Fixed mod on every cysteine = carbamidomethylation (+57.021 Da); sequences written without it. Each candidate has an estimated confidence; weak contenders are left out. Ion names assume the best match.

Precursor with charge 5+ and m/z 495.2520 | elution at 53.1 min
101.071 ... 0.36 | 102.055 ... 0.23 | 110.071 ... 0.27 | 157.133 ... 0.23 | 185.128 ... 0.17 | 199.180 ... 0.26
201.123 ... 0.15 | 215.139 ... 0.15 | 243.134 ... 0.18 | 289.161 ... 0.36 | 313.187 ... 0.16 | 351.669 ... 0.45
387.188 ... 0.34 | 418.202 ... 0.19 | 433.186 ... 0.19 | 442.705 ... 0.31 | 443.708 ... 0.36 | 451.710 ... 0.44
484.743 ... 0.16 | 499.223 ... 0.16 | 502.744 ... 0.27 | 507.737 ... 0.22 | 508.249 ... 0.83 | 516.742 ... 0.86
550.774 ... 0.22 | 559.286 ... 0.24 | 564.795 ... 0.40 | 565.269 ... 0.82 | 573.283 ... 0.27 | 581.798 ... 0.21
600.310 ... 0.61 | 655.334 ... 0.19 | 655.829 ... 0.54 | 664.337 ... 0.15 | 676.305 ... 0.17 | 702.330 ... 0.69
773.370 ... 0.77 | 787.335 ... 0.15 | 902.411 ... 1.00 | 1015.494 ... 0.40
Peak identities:
101.071	immonium Q
102.055	immonium E
110.071	immonium H
157.133	int(AL-CO)
185.128	int(AL)
215.139	int(EL-CO)
243.134	int(EL)
289.161	y2
313.187	int(LQA)
351.669	y5^2
387.188	y6^2
418.202	y3
433.186	b3
442.705	y7-H2O^2
443.708	b7-NH3^2
451.710	y7^2
507.737	b8-H2O^2
508.249	y8^2
516.742	b8^2
564.795	y9^2
565.269	y4
573.283	b9^2
600.310	y10^2
655.334	y11-H2O^2
655.829	y11-NH3^2
664.337	y11^2
676.305	b5
702.330	y5
773.370	y6
902.411	y7
1015.494	y8
Rank 1: RM[Oxidation]EKDLNELQALIEAHFENR
Conf.: 99%
Elemental formula: C105H170N32O35S | Theoretical neutral mass: 2471.2227 Da | Bonds covered: 13 of 19 | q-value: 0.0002 | Taxon: Homo sapiens | Neutral mass: 2471.224 Da | Residues the ladder does not order: R1-E3, K4-D5, L6-E8, N19-R20

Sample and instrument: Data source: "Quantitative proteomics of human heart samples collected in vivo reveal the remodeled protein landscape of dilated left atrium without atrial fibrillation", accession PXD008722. Derived from Homo sapiens. Proteins were proteolysed with trypsin. Fragmentation was carried out by HCD, with Q Exactive as the instrument.